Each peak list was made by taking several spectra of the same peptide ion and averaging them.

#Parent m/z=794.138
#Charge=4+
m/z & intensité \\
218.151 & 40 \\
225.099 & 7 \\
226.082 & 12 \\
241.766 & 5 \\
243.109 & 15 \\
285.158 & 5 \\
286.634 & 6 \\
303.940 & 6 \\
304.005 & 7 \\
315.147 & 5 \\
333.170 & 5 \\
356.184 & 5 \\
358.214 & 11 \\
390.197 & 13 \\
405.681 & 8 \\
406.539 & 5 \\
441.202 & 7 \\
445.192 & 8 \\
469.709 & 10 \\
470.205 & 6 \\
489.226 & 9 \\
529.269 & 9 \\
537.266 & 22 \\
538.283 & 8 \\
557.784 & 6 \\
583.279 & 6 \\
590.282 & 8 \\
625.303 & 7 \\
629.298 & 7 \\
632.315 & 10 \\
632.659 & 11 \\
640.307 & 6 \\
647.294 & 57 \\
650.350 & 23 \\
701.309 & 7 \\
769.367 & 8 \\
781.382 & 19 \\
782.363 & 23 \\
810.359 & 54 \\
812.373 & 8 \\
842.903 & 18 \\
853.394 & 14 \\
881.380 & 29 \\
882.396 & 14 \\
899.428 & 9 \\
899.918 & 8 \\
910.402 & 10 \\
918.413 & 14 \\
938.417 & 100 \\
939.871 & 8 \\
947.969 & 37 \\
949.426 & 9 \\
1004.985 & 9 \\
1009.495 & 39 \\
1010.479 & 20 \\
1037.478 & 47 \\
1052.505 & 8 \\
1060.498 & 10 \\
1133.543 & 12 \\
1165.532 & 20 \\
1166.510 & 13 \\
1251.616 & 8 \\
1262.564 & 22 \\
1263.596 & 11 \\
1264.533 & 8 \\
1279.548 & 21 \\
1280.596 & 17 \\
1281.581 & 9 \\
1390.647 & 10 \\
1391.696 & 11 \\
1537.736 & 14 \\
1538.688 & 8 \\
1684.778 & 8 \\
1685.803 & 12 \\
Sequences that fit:
1) RSMNTGYAGVQNPLFFKENTHMLFGDAK 0.99
Modifications: none
Molecular formula: C141H213N39O41S2
Share of listed intensity explained: 79%
From protein: NAD(P) transhydrogenase subunit beta (pntB, P0AB67)
Order taken from the database: R1-N4, N19-T20, A27-K28
Annotated peaks:
m/z 938.417: b9
m/z 647.294: b6
m/z 810.359: b7
m/z 1037.478: b10
m/z 218.151: y2
m/z 1009.495: a10
m/z 947.969: y16^2
m/z 881.380: b8
m/z 782.363: a7
m/z 650.350: y6
m/z 1262.564: y11
m/z 537.266: y5
m/z 1279.548: b12
m/z 1165.532: b11
m/z 781.382: y7
m/z 842.903: y14^2
m/z 243.109: internal QN
m/z 1537.736: y13
m/z 918.413: y8
m/z 853.394: a8
m/z 882.396: b8 iso1
m/z 390.197: y4
m/z 1133.543: y10
m/z 1685.803: y14 iso1
m/z 358.214: internal PLF
m/z 632.659: y16^3 iso1
m/z 1391.696: y25-17^2
m/z 1390.647: y12
m/z 1060.498: y18-17^2
m/z 469.709: b9^2
m/z 632.315: y16^3
m/z 1004.985: y17^2
m/z 489.226: b4
m/z 899.428: y15^2
m/z 1684.778: y14
m/z 899.918: y15^2 iso1
m/z 769.367: y13^2
m/z 405.681: b7^2
m/z 590.282: b5
m/z 441.202: b8^2
m/z 629.298: b6-18
m/z 640.307: b12^2
m/z 470.205: b9^2 iso1
m/z 286.634: b5-18^2
m/z 583.279: b11^2
m/z 285.158: internal GVQ
m/z 315.147: b6-18^2
m/z 333.170: y3

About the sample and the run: The sample was taken from Escherichia coli. Ions fragmented via HCD.